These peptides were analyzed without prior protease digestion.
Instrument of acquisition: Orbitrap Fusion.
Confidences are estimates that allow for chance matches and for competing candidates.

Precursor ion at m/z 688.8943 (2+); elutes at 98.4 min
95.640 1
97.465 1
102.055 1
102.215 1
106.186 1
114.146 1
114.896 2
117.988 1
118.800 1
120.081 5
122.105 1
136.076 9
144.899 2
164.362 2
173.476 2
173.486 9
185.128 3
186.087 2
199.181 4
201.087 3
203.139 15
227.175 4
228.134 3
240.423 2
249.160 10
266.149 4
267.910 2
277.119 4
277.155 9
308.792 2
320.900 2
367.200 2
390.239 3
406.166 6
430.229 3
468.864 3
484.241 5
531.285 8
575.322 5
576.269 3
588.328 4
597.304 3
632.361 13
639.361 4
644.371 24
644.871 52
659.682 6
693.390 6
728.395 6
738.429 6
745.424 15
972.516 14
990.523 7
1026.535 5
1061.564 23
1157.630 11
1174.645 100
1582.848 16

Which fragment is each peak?
203.139: y2
632.361: y7
277.155: b2
390.239: b3
575.322: b5
745.424: b7
990.523: b10
1061.564: b11
1174.645: b12
185.128: y2-18
728.395: b7-17
972.516: b10-18
1157.630: b12-17
249.160: a2
186.087: int. NA
199.181: int. IL-28
227.175: int. IL
228.134: int. LN
136.076: imm(Y)

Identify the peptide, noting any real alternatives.
YILNAGLSTGALIA
Certainty: confident

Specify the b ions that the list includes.
b2, b3, b5, b7, b10, b11 and b12.